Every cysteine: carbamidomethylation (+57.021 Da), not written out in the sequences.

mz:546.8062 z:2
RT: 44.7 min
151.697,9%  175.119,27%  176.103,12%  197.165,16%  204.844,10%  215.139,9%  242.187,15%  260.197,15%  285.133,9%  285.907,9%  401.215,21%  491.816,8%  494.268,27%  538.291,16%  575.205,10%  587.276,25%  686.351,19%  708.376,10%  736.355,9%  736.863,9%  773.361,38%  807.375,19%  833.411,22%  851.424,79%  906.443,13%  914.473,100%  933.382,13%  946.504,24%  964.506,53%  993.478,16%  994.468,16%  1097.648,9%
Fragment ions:
260.197: y2 +LK
851.424: y7
964.506: y8 +L
242.187: b2 +KL
686.351: b6
833.411: b7 +F
946.504: b8 +L
538.291: precursor-NH3^2
Best hit: KLSNENFLK
Estimated confidence: 0.98
Modifications: none; Calculated monoisotopic mass: 1091.5975 Da; Precursor error: +0.3 ppm; Intensity explained: 35%; Protein match: Valine--tRNA ligase (valS, O67411); Protein positions: 1124-1132; Protein's organism: Aquifex aeolicus; Order not shown by the fragments: S3-N6

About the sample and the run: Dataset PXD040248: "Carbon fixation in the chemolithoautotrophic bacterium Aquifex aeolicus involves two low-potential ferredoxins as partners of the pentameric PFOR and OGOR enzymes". Sample from Aquifex aeolicus. Sample details: strain: VF5; material: cells; medium: SME mineral medium with H2/CO2 and thiosulfate; time: late exponential phase; extract: soluble fraction. Digestion protease: trypsin. For these measurements the instrument was Q Exactive and fragmentation was done by HCD.